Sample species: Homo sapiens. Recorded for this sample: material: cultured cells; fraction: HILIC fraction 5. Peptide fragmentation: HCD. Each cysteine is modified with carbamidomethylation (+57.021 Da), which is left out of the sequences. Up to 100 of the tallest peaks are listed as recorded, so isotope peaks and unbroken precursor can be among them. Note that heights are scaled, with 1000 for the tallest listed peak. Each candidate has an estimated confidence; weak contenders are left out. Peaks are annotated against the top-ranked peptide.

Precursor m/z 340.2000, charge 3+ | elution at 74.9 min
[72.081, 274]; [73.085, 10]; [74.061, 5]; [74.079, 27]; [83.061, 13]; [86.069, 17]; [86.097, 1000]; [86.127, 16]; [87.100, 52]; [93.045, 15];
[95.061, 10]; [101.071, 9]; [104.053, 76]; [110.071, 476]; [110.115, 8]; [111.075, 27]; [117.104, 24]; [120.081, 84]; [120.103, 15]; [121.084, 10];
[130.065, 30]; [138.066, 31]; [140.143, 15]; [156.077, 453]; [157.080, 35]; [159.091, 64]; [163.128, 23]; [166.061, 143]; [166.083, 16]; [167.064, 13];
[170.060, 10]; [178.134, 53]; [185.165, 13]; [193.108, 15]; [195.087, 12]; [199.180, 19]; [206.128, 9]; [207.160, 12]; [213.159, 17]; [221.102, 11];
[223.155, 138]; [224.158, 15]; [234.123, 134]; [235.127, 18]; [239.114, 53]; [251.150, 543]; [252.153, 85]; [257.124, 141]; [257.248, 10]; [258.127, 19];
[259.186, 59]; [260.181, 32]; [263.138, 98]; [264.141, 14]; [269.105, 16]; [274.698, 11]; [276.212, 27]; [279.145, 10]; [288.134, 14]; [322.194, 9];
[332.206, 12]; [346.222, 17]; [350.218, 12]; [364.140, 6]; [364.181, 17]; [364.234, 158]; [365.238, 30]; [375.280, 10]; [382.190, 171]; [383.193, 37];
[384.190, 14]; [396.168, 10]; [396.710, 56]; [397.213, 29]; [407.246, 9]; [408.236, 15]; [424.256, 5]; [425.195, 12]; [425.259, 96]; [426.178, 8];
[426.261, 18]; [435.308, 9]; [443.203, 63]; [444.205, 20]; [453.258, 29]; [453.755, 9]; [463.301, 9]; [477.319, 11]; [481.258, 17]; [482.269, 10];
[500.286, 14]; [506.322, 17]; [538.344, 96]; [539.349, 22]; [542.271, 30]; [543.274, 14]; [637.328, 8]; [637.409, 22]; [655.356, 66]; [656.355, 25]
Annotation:
72.08 → immonium V
73.09 → immonium V M+1
74.06 → immonium T
86.10 → immonium L/I
87.10 → immonium L/I M+1
110.07 → immonium H
111.08 → immonium H M+1
138.07 → y1-H2O+
156.08 → y1+
157.08 → y1+ M+1
159.09 → immonium W
185.17 → internal-LV-CO
199.18 → a2+
213.16 → internal-LV
223.16 → internal-LH-CO
224.16 → internal-LH-CO M+1
239.11 → y2-H2O+
251.15 → internal-LH
252.15 → internal-LH M+1
257.12 → y2+
258.13 → y2+ M+1
288.13 → internal-WT
346.22 → b3-H2O+
350.22 → internal-HLV
364.23 → b3+
365.24 → b3+ M+1
396.71 → y6++
397.21 → y6++ M+1
425.20 → y3-H2O+
443.20 → y3+
444.21 → y3+ M+1
453.26 → y7++
463.30 → internal-LHLV
477.32 → b4+
500.29 → internal-LVWT
542.27 → y4+
543.27 → y4+ M+1
655.36 → y5+
656.36 → y5+ M+1
Suggested sequence: LLHLVWTH
ID confidence: 99%
Mods: none
Theoretical neutral mass: 1017.5760 Da
Mass error: +2.1 ppm
Share of listed intensity explained: 70%
Backbone bonds with an ion: 7 of 7
Species: Homo sapiens
Residues whose order the peaks leave open: none